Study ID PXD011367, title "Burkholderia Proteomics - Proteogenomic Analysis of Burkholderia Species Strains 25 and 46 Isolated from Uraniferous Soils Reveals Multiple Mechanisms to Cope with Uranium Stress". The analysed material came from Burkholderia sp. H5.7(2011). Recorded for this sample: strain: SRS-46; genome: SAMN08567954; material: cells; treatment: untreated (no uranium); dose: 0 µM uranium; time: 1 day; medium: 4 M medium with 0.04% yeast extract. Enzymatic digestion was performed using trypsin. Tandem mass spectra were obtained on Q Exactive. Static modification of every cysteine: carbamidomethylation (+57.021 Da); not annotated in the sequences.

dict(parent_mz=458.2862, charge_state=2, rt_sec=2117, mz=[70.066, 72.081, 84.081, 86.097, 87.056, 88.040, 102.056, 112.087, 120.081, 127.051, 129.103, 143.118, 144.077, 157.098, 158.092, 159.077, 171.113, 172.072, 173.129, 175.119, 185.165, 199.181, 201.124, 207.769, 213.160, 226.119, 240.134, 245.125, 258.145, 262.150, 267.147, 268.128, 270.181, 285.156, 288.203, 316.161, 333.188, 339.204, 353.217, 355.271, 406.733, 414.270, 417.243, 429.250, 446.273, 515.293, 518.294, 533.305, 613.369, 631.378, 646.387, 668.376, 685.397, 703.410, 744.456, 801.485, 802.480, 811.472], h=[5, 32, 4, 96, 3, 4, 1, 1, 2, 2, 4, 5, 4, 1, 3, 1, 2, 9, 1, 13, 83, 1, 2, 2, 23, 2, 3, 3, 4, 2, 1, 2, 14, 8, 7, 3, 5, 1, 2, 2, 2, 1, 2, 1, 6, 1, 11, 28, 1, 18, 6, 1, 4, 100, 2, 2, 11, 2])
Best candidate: LVGLSLASR
How sure: confident
Other possibilities: none found
PTMs: none | Monoisotopic mass: 914.5549 Da | Mass error: +3.2 ppm | Backbone bonds with an ion: 8 of 8 | Measured neutral mass: 914.558 Da | Residues whose order the peaks leave open: none
Assignments: y7 703.410 | immonium L/I 86.097 | a2 185.165 | immonium V 72.081 | y5 533.305 | b2 213.160 | b3 270.181 | y1 175.119 | y8 802.480 | y6 646.387 | y4 446.273 | internal-GL-CO 143.118 | y3 333.188 | internal-GLS 258.145 | y7-H2O 685.397 | internal-VG-CO 129.103 | y3-NH3 316.161 | internal-GLS-H2O 240.134 | y2-NH3 245.125 | y1-NH3 158.092 | internal-LS 201.124 | y2 262.150 | internal-GL 171.113 | internal-LS-CO 173.129 | immonium R-NH3 112.087 | internal-VG 157.098 | y4-NH3 429.250 | y5-H2O 515.293 | internal-AS 159.077